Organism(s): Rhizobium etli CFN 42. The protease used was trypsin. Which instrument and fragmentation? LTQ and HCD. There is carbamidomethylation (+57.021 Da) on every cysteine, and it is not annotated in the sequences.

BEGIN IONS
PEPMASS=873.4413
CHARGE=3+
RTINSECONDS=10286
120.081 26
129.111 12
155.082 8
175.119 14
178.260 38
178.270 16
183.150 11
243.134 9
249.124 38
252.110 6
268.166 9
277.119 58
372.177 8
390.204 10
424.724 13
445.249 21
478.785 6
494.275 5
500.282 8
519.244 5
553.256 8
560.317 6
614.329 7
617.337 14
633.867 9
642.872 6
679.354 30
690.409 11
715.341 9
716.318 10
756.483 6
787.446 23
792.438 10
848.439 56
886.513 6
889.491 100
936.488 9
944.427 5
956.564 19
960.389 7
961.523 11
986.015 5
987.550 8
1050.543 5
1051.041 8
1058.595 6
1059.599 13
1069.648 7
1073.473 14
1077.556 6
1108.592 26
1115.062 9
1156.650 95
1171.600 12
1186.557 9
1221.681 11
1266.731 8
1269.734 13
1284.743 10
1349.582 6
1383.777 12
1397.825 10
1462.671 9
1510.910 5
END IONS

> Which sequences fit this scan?
#1 FEIEEVYGMHNLPGLPIGQFATR (99%)

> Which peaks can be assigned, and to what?
889.491 y(8)
1156.650 y(11)
277.119 b(2)
249.124 a(2)
679.354 y(6)
120.081 F immonium
445.249 y(8)^2
175.119 y(1)
1059.599 y(10)
1269.734 y(12)
1383.777 y(13)
1171.600 y(21)^2
792.438 y(7)
390.204 b(3)
1462.671 b(12)
936.488 y(17)^2
1115.062 y(20)^2
243.134 EI internal
268.166 LPG internal
155.082 PG internal
372.177 EIE internal
1051.041 y(19)^2 13C
614.329 PIGQFA internal
1349.582 b(11)
252.110 HN internal
986.015 y(18)^2
494.275 y(4)
1050.543 y(19)^2
519.244 b(4)

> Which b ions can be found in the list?
b2, b3, b4, b11 and b12.

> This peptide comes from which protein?
Hyppurate hydrolase protein (hipO, Q2K3K5), residues 155 to 177.